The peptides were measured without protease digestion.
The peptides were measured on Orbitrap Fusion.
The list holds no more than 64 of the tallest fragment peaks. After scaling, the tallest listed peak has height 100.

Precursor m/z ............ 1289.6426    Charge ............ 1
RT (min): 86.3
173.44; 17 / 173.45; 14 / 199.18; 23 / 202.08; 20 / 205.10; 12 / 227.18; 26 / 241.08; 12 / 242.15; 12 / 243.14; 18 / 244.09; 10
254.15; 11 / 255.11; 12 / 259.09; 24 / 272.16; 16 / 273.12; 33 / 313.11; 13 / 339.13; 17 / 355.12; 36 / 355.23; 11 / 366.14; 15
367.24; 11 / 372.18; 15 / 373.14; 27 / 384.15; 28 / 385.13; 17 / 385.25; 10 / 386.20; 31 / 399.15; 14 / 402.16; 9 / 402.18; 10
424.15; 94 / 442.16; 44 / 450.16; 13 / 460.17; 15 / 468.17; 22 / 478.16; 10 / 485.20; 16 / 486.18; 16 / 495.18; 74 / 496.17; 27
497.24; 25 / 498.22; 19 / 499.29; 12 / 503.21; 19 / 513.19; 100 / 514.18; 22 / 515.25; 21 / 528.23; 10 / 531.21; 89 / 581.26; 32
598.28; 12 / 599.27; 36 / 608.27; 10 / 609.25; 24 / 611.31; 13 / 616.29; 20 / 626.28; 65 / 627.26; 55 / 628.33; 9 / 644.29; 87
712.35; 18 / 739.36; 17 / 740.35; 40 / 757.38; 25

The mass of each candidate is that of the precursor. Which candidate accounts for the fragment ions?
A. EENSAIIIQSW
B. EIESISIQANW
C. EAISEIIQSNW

A, which is EENSAIIIQSW.

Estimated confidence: 0.99
Peaks accounted for: y1 = 205.10, int SAI-H2O = 254.15, int NSA-H2O = 255.11, b2 = 259.09, int SAI = 272.16, int NSA = 273.12, int IIQ = 355.23, b3 = 373.14, int SAII = 385.25, int NSAI = 386.20, int ENSA = 402.16, y3-H2O = 402.18, b4 = 460.17, a5 = 503.21, b5-H2O = 513.19, b5-NH3 = 514.18, b5 = 531.21, a6 = 616.29, b6-H2O = 626.28, b6-NH3 = 627.26, b6 = 644.29, b7-H2O = 739.36, b7-NH3 = 740.35, b7 = 757.38